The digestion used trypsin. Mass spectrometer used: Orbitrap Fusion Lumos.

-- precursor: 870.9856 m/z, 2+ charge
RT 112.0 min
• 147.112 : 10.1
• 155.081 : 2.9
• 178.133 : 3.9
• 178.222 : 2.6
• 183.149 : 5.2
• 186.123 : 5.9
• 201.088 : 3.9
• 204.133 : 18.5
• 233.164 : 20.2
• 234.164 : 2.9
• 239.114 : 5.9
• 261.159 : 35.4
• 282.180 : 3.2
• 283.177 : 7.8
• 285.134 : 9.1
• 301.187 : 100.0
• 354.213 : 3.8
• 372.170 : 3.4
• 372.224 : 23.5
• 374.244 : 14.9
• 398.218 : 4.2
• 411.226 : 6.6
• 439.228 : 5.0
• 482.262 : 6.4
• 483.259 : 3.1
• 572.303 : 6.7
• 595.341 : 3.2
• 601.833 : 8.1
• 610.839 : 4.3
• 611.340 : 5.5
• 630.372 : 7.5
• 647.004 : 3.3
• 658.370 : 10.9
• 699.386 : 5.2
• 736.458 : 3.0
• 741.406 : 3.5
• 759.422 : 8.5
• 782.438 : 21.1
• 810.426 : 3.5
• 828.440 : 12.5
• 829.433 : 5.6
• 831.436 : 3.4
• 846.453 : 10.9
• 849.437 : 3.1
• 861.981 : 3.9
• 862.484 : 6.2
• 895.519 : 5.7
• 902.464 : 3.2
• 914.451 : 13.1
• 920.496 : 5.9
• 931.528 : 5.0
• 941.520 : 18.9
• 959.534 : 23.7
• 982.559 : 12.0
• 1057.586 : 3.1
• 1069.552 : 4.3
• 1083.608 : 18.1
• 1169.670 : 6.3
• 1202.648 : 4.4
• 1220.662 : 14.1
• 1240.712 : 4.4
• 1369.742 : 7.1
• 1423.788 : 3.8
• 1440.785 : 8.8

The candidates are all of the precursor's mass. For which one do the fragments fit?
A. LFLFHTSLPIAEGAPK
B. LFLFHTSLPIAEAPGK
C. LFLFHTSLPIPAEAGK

LFLFHTSLPIAEAPGK (B).

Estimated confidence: confident
Peak labels: y1 147.11; internal PG 155.08; y2-H2O 186.12; internal AE 201.09; y2 204.13; a2 233.16; internal HT 239.11; b2 261.16; internal PIA 282.18; y3-H2O 283.18; internal FH 285.13; y3 301.19; y4-H2O 354.21; y4 372.22; b3 374.24; internal LFH 398.22; internal PIAE 411.23; internal HTSL 439.23; internal PIAEA 482.26; y5-H2O 483.26; y6 572.30; y12-H2O 2+ 601.83; y12 2+ 610.84; y12 2+ 13C 611.34; a5 630.37; b5 658.37; b6-H2O 741.41; b6 759.42; y8 782.44; b7-H2O 828.44; b7 846.45; precursor-H2O 2+ 861.98; precursor-H2O 2+ 13C 862.48; y9 895.52; b8-H2O 941.52; b8 959.53; y10 982.56; y11 1083.61; b10 1169.67; y12-H2O 1202.65; y12 1220.66; b11 1240.71; b12 1369.74; b13 1440.79